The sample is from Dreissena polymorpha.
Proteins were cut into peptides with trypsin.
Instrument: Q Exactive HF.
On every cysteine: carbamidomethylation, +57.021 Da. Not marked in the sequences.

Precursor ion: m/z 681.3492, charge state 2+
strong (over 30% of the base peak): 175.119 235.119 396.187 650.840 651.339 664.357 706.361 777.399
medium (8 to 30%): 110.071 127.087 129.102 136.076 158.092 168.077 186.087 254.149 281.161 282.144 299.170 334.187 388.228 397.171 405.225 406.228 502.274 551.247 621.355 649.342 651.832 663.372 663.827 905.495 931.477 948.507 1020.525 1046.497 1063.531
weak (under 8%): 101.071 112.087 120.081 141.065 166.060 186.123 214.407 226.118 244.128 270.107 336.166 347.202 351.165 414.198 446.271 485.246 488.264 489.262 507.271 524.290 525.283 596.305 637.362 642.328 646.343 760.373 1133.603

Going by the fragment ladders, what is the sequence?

With a charge of 2+, the precursor at m/z 681.3492 amounts to 1360.684 Da as a neutral molecule.

y series, read from the C-terminus, beginning at water plus a proton (19.018):
y1 175.119: +156.101 = R
y3 388.228: +213.109 = a mass that would fit G + R, or N + V
y4 502.274: +114.046 = N
y5 649.342: +147.068 = F
y6 706.361: +57.019 = G
y7 777.399: +71.038 = A
y8 948.507: +171.108 = K(+43.01)
y9 1063.531: +115.024 = D
Spacing between the final y ion and MH+: 298.16 = unidentified residues

b series | from N-terminus | start H+ (1.007):
b2 186.087: +185.080 = a mass that would fit A + N, or G + Q
b3 299.170: +113.083 = L/I
b4 414.198: +115.028 = D

Result: [185.080 Da]LDK[+43.0058]AGFN[213.109 Da]R, incomplete where a mass is shown. I and L are not distinguished.

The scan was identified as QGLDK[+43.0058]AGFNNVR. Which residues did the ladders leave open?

185.080 Da is QG, whose residues add up to 185.080.
213.109 Da is NV, whose residues add up to 213.111.
Total: 1360.685 Da calculated, 1360.684 Da from the precursor.

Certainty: good, 90%
Explained peaks: 175.119 -> y1 | 388.228 -> y3 | 502.274 -> y4 | 649.342 -> y5 | 706.361 -> y6 | 777.399 -> y7 | 948.507 -> y8 | 1063.531 -> y9 | 186.087 -> b2 | 299.170 -> b3 | 414.198 -> b4 | 485.246 -> y4-NH3 | 760.373 -> y7-NH3 | 931.477 -> y8-NH3 | 1046.497 -> y9-NH3 | 168.077 -> b2-H2O | 281.161 -> b3-H2O | 282.144 -> b3-NH3 | 396.187 -> b4-H2O | 397.171 -> b4-NH3 | 101.071 -> a1 | 158.092 -> a2 | 112.087 -> immonium R-NH3 | 120.081 -> immonium F